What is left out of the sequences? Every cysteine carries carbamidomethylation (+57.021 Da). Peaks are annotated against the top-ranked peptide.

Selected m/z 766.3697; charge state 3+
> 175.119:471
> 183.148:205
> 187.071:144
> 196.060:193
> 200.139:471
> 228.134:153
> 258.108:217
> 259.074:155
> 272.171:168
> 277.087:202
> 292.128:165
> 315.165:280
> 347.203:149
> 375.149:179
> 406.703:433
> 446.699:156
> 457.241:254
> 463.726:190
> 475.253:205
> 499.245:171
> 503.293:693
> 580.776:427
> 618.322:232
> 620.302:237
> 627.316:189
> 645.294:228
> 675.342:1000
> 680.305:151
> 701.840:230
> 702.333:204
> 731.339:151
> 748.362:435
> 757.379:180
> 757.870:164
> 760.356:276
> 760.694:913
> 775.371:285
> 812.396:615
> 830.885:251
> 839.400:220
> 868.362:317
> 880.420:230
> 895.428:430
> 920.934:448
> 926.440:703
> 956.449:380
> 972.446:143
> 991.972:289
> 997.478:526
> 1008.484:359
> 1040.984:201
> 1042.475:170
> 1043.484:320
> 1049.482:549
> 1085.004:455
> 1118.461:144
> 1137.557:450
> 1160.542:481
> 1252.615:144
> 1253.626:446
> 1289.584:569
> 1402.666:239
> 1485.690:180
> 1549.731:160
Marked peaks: [(175.119, "y1 +R"), (347.203, "y3 +AT"), (503.293, "y5 +GV"), (618.322, "y6 +D"), (675.342, "y7 +G"), (812.396, "y8 +H"), (406.703, "y8^2+"), (926.440, "y9 +N"), (463.726, "y9^2+"), (997.478, "y10 +A"), (499.245, "y10^2+"), (1160.542, "y11 +Y"), (580.776, "y11^2+"), (1289.584, "y12 +E"), (645.294, "y12^2+"), (1402.666, "y13 +I"), (701.840, "y13^2+"), (1549.731, "y14 +F"), (775.371, "y14^2+"), (839.400, "y15^2+ +Q"), (920.934, "y16^2+ +Y"), (956.449, "y17^2+ +A"), (991.972, "y18^2+ +A"), (1049.482, "y19^2+ +D"), (1085.004, "y20^2+ +A"), (200.139, "b2 +KA"), (315.165, "b3 +D"), (457.241, "b5 +AA"), (620.302, "b6 +Y"), (748.362, "b7 +Q"), (895.428, "b8 +F"), (1137.557, "b10 +IE"), (1485.690, "b13 +YAN"), (830.885, "y15-NH3^2+"), (731.339, "b7-NH3"), (760.356, "prec-H2O^3+"), (760.694, "prec-NH3^3+"), (187.071, "internal AD"), (228.134, "internal GVA"), (258.108, "internal ADA"), (292.128, "internal YQ")]
Candidate sequences:
* KADAAYQFIEYANHGDGVATR (confidence 0.99)
Mods: none; Error: +0.0 ppm; Explained intensity: 76%

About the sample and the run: Digestion was done with trypsin.